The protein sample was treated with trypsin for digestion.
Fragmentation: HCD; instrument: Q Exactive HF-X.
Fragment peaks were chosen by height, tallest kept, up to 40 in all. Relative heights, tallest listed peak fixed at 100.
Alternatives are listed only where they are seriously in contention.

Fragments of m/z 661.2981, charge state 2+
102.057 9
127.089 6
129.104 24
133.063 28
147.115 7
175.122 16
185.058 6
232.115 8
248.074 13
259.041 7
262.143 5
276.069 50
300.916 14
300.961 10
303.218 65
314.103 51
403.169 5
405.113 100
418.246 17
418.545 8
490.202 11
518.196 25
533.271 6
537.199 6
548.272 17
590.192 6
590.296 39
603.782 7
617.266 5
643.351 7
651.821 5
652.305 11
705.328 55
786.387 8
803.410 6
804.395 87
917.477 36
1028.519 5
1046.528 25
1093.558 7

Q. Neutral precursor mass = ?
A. First m/z − 1.00728, then × 2: 1320.582 Da.

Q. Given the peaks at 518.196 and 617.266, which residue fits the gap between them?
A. The distance between the peaks is 99.070, which fits the residue mass of valine (V), 99.068.

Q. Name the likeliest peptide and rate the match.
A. DC(cam)EIVDGN(deam)DKR, confident

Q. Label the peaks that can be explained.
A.
102.057,imm. E
175.122,y1
248.074,a2
276.069,b2
303.218,y2
403.169,internal-C(cam)EI
405.113,b3
418.246,y3
490.202,a4
518.196,b4
533.271,y4
590.296,y5
603.782,y10^2
617.266,b5
705.328,y6
786.387,y7-H2O
804.395,y7
917.477,y8
1028.519,y9-H2O
1046.528,y9

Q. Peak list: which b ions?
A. b2, b3, b4 and b5.

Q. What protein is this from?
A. Zinc metalloprotease (rseP, A0A2X0S747, Brochothrix thermosphacta), residues 143 to 153.